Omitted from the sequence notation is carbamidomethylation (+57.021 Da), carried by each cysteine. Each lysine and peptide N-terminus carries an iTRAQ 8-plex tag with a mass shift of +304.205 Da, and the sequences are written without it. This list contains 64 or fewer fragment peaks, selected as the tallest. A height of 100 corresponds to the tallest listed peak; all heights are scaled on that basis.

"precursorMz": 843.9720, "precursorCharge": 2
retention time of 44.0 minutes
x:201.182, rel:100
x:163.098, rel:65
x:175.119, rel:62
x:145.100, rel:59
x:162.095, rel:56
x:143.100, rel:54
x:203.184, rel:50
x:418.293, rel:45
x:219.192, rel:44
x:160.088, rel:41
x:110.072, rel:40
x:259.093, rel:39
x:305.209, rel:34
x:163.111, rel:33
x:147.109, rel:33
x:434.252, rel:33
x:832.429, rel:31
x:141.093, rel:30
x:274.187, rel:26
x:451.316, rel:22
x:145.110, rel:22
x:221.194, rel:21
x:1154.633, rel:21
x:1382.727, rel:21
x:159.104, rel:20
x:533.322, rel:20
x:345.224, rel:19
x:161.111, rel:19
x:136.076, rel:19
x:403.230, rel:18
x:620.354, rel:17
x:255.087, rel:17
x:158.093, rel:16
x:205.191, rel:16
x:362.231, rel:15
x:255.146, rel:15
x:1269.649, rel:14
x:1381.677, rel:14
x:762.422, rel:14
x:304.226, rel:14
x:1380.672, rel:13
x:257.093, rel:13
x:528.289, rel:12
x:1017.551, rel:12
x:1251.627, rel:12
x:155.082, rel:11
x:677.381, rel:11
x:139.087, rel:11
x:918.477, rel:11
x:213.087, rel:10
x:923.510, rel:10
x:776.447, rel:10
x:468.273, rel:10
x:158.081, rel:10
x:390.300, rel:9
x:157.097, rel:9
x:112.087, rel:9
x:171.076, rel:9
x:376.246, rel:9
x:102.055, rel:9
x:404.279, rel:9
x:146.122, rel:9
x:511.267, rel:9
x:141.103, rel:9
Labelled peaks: 175.119 y1 +R; 528.289 y5; 1154.633 y11; 1269.649 y12 +D; 418.293 b1 +L; 533.322 b2 +D; 158.093 y1-NH3; 511.267 y5-NH3; 1251.627 y12-H2O; 390.300 a1; 112.087 immonium R-NH3
Peptide candidates:
1. LDGNLLTQPGQAR (confidence 90%)
PTMs: only the fixed ones
Monoisotopic mass: 1685.9367 Da
Error: -4.3 ppm
Intensity explained: 15%
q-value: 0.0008
Protein match: Tubulin-specific chaperone D (TBCD, Q9BTW9)
Precursor neutral mass: 1685.929 Da

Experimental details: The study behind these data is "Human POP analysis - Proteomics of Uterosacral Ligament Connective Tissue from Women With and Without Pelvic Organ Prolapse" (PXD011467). Source organism: Homo sapiens. Experimental condition: material: uterosacral ligament connective tissue. The proteins underwent trypsin digestion. Measurements were performed with Q Exactive as the instrument.